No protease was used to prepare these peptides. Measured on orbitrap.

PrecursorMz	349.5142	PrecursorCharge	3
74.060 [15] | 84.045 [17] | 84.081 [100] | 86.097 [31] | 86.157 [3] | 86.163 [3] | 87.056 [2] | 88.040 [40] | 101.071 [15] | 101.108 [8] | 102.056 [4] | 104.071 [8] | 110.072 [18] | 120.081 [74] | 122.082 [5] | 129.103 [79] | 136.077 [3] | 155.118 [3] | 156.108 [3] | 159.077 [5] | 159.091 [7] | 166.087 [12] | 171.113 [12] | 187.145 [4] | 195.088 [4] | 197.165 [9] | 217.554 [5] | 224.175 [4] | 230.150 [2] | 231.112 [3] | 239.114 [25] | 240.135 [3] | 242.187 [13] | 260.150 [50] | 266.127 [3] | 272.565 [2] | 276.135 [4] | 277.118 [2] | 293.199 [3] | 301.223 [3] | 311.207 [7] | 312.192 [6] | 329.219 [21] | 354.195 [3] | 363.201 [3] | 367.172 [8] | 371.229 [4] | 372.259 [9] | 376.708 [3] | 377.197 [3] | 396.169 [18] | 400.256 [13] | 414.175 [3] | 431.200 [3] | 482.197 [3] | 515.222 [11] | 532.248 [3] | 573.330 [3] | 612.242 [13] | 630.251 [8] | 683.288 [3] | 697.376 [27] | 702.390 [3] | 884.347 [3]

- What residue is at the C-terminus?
  F, that is, phenylalanine.

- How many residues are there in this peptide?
  9 amino acid residues.

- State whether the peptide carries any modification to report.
  None.

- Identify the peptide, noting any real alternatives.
  #1 KISADTHQF, 99%

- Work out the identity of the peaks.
  - Imm-K-NH3, 84.081
- Imm-F, 120.081
- Imm-D, 88.040
- Imm-L/I, 86.097
- b3, 329.219
- Imm-H, 110.072
- Imm-Q-NH3, 84.045
- Imm-T, 74.060
- Imm-Q, 101.071
- b2, 242.187
- b4, 400.256
- y1, 166.087
- y4-NH3, 515.222
- a4, 372.259
- a1, 101.108
- y5-NH3, 630.251
- int THQ, 367.172
- b3-H2O, 311.207
- b3-NH3, 312.192
- b2-H2O, 224.175
- y2-H2O, 276.135
- b7^2, 377.197
- y4, 532.248
- y3-NH3, 414.175
- y3, 431.200
- b3-H2O^2, 156.108
- int DTHQ, 482.197
- a3, 301.223
- y2-NH3, 277.118

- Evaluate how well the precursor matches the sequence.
  Calc. m/z 349.5137, error +1.4 ppm.